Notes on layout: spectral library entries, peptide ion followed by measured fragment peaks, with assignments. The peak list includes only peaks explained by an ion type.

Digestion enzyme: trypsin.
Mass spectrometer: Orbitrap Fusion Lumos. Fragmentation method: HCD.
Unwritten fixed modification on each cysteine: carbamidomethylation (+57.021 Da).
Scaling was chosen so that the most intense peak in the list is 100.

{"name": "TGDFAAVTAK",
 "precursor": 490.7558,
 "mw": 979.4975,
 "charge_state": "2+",
 "mz_array": [84.081, 120.081, 129.103, 130.087, 131.082, 147.113, 159.077, 218.151, 256.094, 274.104, 319.199, 418.268, 543.314, 560.342, 707.411, 822.438, 879.459],
 "intensity_array": [24, 67, 41, 20, 62, 46, 74, 25, 15, 100, 43, 18, 9, 76, 46, 44, 31],
 "label": ["imm(K-NH3)", "imm(F)", "y1-H2O", "y1-NH3", "a2", "y1", "b2", "y2", "b3-H2O", "b3", "y3", "y4", "y6-NH3", "y6", "y7", "y8", "y9"]}
Posterior probability: 99%

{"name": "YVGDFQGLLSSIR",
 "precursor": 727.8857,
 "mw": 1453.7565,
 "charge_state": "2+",
 "mz_array": [120.081, 136.076, 175.119, 235.145, 263.140, 336.206, 435.189, 462.269, 575.354, 688.438, 745.459, 856.494, 873.519, 1020.589, 1192.637],
 "intensity_array": [54, 92, 26, 100, 28, 8, 8, 18, 21, 7, 49, 7, 31, 24, 61],
 "label": ["imm(F)", "imm(Y)", "y1", "a2", "b2", "y6-NH3++", "b4", "y4", "y5", "y6", "y7", "y8-NH3", "y8", "y9", "y11"]}
Posterior probability: 99%